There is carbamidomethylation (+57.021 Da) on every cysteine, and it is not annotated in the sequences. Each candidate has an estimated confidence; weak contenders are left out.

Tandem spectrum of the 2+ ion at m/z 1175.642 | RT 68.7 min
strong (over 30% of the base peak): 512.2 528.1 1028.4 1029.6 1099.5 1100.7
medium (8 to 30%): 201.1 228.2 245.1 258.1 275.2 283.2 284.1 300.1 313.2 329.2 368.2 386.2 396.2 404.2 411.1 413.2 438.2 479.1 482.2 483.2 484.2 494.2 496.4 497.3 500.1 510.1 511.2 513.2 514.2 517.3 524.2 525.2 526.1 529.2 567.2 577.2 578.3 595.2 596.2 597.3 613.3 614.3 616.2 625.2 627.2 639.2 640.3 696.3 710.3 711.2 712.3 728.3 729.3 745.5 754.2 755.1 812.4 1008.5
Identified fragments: 1028.4 is y8; 1099.5 is y9; 595.2 is b6-H2O; 329.2 is b3; 710.3 is b7-H2O; 728.3 is b7; 613.3 is b6; 517.3 is y4; 386.2 is b4; 483.2 is b5-NH3; 368.2 is b4-H2O; 616.2 is y5; 500.1 is b5; 404.2 is y3; 482.2 is b5-H2O; 729.3 is b7 M+1; 201.1 is b2; 614.3 is b6 M+1; 275.2 is y2; 258.1 is y2-NH3; 1008.5 is b10-NH3
Putative IDs:
  TVQGNLDPSILLAPWEVIEQK	99%
Modifications: none
Chemical formula: C107H172N26O33
Calculated monoisotopic mass: 2349.2580 Da
Explained intensity: 38%
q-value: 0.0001
Protein match: Uroporphyrinogen decarboxylase (hemE, P32395)
Taxon: Bacillus subtilis
Measured neutral mass: 2349.269 Da
Residues the ladder does not order: T1-V2, P8-L12, P14-E16, Q20-K21

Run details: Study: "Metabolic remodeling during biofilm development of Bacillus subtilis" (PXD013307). Species: Bacillus subtilis subsp. subtilis NCIB 3610 = ATCC 6051 = DSM 10. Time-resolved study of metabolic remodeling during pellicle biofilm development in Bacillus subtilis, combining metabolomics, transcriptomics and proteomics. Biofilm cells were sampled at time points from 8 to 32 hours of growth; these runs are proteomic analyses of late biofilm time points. Recorded for this sample: strain: NCIB 3610; material: pellicle biofilm cells; time: 28 h. Digest: trypsin. Fragmentation type: HCD. MS2 resolution: low (0.5 m/z tolerance).